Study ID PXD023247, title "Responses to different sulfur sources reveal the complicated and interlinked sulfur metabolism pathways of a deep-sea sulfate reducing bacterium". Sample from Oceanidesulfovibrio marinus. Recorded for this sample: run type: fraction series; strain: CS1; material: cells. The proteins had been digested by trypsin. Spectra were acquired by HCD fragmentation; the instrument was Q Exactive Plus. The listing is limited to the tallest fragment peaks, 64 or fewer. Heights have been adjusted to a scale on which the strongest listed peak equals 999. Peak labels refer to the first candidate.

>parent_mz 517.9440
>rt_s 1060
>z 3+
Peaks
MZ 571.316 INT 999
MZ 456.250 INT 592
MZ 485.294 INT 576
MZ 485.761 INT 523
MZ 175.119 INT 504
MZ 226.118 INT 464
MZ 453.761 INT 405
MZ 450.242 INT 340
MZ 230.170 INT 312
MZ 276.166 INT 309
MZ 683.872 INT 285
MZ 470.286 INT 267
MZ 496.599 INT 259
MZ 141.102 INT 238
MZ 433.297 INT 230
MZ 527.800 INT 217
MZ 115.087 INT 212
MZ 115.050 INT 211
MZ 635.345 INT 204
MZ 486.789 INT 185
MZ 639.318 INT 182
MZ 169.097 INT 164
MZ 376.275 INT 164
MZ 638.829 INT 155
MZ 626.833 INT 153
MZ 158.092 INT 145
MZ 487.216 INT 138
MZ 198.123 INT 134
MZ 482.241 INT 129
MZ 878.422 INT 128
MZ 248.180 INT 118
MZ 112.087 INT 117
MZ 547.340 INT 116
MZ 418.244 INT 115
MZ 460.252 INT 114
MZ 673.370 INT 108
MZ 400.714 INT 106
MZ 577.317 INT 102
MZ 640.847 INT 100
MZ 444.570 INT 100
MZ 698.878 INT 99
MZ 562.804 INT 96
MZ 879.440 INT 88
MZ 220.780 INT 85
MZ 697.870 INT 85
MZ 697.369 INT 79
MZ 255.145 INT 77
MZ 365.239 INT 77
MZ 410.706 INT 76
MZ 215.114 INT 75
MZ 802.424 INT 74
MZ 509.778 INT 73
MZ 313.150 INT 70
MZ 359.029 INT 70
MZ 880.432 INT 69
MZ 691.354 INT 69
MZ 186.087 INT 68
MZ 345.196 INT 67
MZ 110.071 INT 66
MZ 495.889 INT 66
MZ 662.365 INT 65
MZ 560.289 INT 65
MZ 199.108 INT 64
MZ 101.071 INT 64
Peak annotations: 175.12 [y1], 230.17 [cleaved tag], 276.17 [y2], 638.83 [b9++], 158.09 [y1-NH3], 112.09 [R-NH3 immonium], 400.71 [b5++]
Suggested sequence: [+229.1629]-REGNNLFSETR
Confidence: 90%
Modifications: a TMT 6/10/11-plex tag on the N-terminus
Bonds covered: 3 of 10
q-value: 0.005
Organism: Oceanidesulfovibrio marinus